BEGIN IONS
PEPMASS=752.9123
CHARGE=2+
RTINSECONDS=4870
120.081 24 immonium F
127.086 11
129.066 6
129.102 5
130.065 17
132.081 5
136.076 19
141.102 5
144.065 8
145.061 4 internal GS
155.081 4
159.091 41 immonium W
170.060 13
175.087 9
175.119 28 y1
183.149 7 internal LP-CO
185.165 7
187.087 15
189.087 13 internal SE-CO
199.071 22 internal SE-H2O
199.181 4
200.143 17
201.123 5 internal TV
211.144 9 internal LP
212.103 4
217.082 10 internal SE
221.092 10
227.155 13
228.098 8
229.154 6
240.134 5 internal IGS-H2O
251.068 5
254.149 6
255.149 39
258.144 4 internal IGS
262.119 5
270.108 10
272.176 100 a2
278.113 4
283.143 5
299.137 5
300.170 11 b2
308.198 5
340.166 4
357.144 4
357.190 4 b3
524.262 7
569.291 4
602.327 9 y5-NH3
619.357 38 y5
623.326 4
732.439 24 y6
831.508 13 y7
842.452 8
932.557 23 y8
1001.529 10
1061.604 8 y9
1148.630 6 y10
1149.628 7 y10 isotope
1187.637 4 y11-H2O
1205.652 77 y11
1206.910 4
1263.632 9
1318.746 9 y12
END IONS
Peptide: WIGSETVLPISFR
Match probability: 85%
Runners-up: WLGSETVIPLSFR (prob. 10%)
The sequence fits with Ile and with Leu.
Formula: C71H109N17O19
Error: +1.0 ppm
Share of listed intensity explained: 61%

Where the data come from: Proteins were digested with trypsin.